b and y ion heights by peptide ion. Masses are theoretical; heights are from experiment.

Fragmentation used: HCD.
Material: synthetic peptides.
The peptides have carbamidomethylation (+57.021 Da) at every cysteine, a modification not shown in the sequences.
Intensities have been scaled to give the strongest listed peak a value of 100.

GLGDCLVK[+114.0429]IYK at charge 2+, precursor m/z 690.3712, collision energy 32
147.113:66.0 y(1)
171.113:45.0 b(2)
228.134:11.0 b(3)
310.176:63.0 y(2)
343.161:18.0 b(4)
423.260:34.0 y(3)
503.192:11.0 b(5)
519.294:37.0 y(7)++
616.276:7.0 b(6)
661.860:11.0 y(10)++
665.398:100.0 y(4)
715.344:8.0 b(7)
764.466:88.0 y(5)
877.551:58.0 y(6)
957.482:17.0 b(8)
1037.581:41.0 y(7)
1070.566:11.0 b(9)
1152.608:24.0 y(8)
1209.630:77.0 y(9)

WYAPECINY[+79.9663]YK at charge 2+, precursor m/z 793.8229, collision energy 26
147.113:2.0 y(1)
310.176:3.0 y(2)
350.150:52.0 b(2)
421.187:30.0 b(3)
553.206:4.0 y(3)
583.733:48.0 y(8)++
619.252:53.0 y(9)++
667.249:7.0 y(4)
700.783:2.0 y(10)++
780.333:5.0 y(5)
940.363:9.0 y(6)
1069.406:5.0 y(7)
1166.459:100.0 y(8)
1237.496:50.0 y(9)
1400.559:7.0 y(10)

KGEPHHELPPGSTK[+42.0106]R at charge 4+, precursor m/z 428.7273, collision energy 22
175.119:2.0 y(1)
223.640:3.0 y(3)++
267.156:5.0 y(4)++
310.159:4.0 b(8)+++
315.166:3.0 b(3)
342.510:11.0 b(9)+++
344.193:3.0 y(6)++
345.224:6.0 y(2)
374.861:2.0 b(10)+++
392.719:10.0 y(7)++
393.868:5.0 b(11)+++
408.193:9.0 b(7)++
422.879:5.0 b(12)+++
446.272:12.0 y(3)
464.735:100.0 b(8)++
513.262:32.0 b(9)++
533.304:13.0 y(4)
549.278:2.0 b(5)
590.326:35.0 y(5)
633.815:2.0 b(12)++
687.378:12.0 y(6)
928.464:3.0 b(8)

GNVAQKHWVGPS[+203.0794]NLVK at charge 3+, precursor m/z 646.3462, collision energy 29
147.113:32.0 y(1)
172.072:100.0 b(2)
246.181:7.0 y(2)
271.140:46.0 b(3)
342.177:10.0 b(4)
359.265:11.0 y(3)
461.238:39.0 b(8)++
470.236:10.0 b(5)
510.772:30.0 b(9)++
539.283:6.0 b(10)++
598.331:7.0 b(6)
735.390:17.0 b(7)
798.431:7.0 y(12)++
833.949:52.0 y(13)++
860.472:20.0 y(6)
883.483:19.0 y(14)++
917.494:52.0 y(7)
921.469:6.0 b(8)
1016.562:18.0 y(8)
1020.537:24.0 b(9)
1077.559:8.0 b(10)

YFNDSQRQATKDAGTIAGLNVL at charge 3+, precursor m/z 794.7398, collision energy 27
132.102:8.0 y(1)
231.170:17.0 y(2)
311.139:11.0 b(2)
345.213:4.0 y(3)
425.182:3.0 b(3)
540.209:5.0 b(4)
586.338:2.0 y(12)++
606.276:2.0 b(10)++
727.837:8.0 b(12)++
763.355:6.0 b(13)++
791.866:5.0 b(14)++
842.390:19.0 b(15)++
898.932:25.0 b(16)++
911.401:7.0 b(7)
934.450:20.0 b(17)++
962.961:78.0 b(18)++
1019.503:26.0 b(19)++
1039.459:5.0 b(8)
1076.525:100.0 b(20)++
1110.496:15.0 b(9)
1126.059:5.0 b(21)++
1211.544:14.0 b(10)
1339.639:3.0 b(11)
1454.666:5.0 b(12)
1525.703:3.0 b(13)

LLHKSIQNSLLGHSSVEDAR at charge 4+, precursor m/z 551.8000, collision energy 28
175.119:8.5 y(1)
227.175:15.3 b(2)
246.156:91.5 y(2)
361.183:5.1 y(3)
364.234:8.5 b(3)
410.756:8.5 b(7)++
450.712:6.8 y(8)++
479.223:13.6 y(9)++
481.281:6.8 b(13)+++
490.226:11.9 y(4)
510.291:8.5 b(14)+++
511.293:10.2 b(9)++
535.765:25.4 y(10)++
567.835:6.8 b(10)++
589.294:15.3 y(5)
592.307:15.3 y(11)++
614.322:20.3 y(17)+++
635.823:23.7 y(12)++
653.681:10.2 b(18)+++
660.008:100.0 y(18)+++
676.326:25.4 y(6)
692.844:35.6 y(13)++
697.703:15.3 y(19)+++
756.874:3.4 y(14)++
763.358:39.0 y(7)
856.932:20.3 y(16)++
900.417:1.7 y(8)
920.979:8.5 y(17)++
957.438:11.9 y(9)
1070.522:5.1 y(10)

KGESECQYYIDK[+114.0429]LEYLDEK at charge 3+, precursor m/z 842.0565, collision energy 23
147.113:19.0 y(1)
276.155:60.0 y(2)
391.182:43.0 y(3)
410.169:9.0 b(7)++
491.700:28.0 b(8)++
504.266:22.0 y(4)
531.241:9.0 b(5)
573.232:27.0 b(9)++
576.301:58.0 y(8)++
629.774:9.0 b(10)++
633.814:67.0 y(9)++
667.330:63.0 y(5)
687.288:8.0 b(11)++
690.356:50.0 y(10)++
691.272:9.0 b(6)
771.888:29.0 y(11)++
796.372:94.0 y(6)
808.357:53.0 b(12)++
819.330:48.0 b(7)
853.420:15.0 y(12)++
864.898:47.0 b(13)++
909.456:100.0 y(7)
929.420:53.0 b(14)++
982.393:90.0 b(8)
997.464:11.0 y(14)++
1010.951:34.0 b(15)++
1067.494:32.0 b(16)++
1105.502:9.0 y(16)++
1125.007:75.0 b(17)++
1145.457:92.0 b(9)
1151.594:20.0 y(8)
1189.528:27.0 b(18)++
1198.534:35.0 y(18)++
1258.541:72.0 b(10)
1266.621:82.0 y(9)
1373.568:34.0 b(11)
1379.705:37.0 y(10)
1542.769:12.0 y(11)